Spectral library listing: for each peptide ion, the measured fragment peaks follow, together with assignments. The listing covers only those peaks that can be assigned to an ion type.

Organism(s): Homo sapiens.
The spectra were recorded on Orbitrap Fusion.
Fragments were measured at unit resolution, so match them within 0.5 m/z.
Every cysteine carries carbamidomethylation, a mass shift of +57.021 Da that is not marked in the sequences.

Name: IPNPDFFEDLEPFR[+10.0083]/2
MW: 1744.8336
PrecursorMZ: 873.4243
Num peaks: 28
167.1 17 y1-18
183.1 16 a2
185.1 16 y1
211.2 19 b2
308.2 8 b3-17
325.2 14 b3
411.2 11 y3-18
429.2 49 y3
558.3 13 y4
671.4 43 y5
672.4 15 y5+i
711.6 24 y11(2+)
786.4 20 y6
787.4 10 y6+i
817.1 10 y13(2+)
865.4 10 precursor-17(2+)
915.4 28 y7
916.4 18 y7+i
1062.5 45 y8
1063.5 29 y8+i
1209.5 46 y9
1210.5 33 y9+i
1324.6 20 y10
1325.5 16 y10+i
1421.6 100 y11
1422.6 93 y11+i
1535.6 20 y12
1536.6 24 y12+i
Assignment confidence: secure

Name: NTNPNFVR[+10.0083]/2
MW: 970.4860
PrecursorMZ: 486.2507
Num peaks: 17
120.1 12 immonium F
185.1 28 y1
188.1 22 a2
198.1 10 b2-18
199.0 15 b2-17
216.1 29 b2
284.2 9 y2
313.1 7 b3-17
431.3 11 y3
528.3 7 y4-17
545.3 12 y4
624.3 9 y5-18
642.4 100 y5
643.4 28 y5+i
739.3 8 y6-17
756.4 36 y6
757.4 15 y6+i
Assignment confidence: secure

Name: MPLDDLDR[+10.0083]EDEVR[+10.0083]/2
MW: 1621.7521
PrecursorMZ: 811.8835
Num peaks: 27
185.2 44 y1
229.1 12 b2
266.1 12 y2-18
284.2 100 y2
342.2 14 b3
395.2 16 y3-18
412.2 32 y6(2+)
413.2 44 y3
526.4 55 y8(2+)
528.3 9 y4
583.9 84 y9(2+)
641.4 13 y10(2+)
657.3 11 y5
697.9 10 y11(2+)
737.4 12 y12-18(2+)
746.5 22 y12(2+)
800.4 10 b7
803.0 62 precursor-18(2+)
805.4 13 y6-18
823.4 13 y6
1033.4 9 y8-18
1210.5 52 b10
1211.4 29 b10+i
1263.5 14 y10-18
1339.5 35 b11
1340.5 28 b11+i
1376.5 11 y11-18
Assignment confidence: secure